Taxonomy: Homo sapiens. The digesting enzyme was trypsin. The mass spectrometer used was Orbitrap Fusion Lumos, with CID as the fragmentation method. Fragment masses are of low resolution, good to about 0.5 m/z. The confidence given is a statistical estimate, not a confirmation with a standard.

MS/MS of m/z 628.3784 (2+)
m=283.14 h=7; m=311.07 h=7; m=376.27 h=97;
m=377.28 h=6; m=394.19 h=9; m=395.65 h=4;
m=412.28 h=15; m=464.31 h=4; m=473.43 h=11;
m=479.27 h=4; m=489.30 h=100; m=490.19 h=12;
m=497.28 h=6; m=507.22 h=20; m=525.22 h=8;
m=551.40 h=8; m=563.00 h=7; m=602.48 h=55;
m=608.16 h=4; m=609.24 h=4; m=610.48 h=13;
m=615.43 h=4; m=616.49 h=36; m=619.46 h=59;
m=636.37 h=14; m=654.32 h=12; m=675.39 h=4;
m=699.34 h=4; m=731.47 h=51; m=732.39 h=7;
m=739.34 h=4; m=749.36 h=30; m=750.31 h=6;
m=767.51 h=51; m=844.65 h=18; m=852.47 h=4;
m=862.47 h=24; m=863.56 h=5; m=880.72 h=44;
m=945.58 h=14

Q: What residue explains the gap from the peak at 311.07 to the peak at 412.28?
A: Gap: 101.21 | Match: threonine (T) | Residue mass: 101.05

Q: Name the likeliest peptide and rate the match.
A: FYTIEILK[+229.1629]
Confidence: high
Runners-up: none found

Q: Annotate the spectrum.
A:
283.14 → a2
311.07 → b2
376.27 → y1
377.28 → y1 isotope
394.19 → b3-H2O
412.28 → b3
473.43 → y6^2+
489.30 → y2
490.19 → y2 isotope
497.28 → a4
507.22 → b4-H2O
525.22 → b4
602.48 → y3
619.46 → prec-H2O^2+
636.37 → b5-H2O
654.32 → b5
731.47 → y4
732.39 → y4 isotope
739.34 → a6
749.36 → b6-H2O
750.31 → b6-H2O isotope
767.51 → b6
844.65 → y5
852.47 → a7
862.47 → b7-H2O
863.56 → b7-H2O isotope
880.72 → b7
945.58 → y6

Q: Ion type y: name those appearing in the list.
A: y1, y2, y3, y4, y5 and y6.

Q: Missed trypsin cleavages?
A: Missed cleavages: none.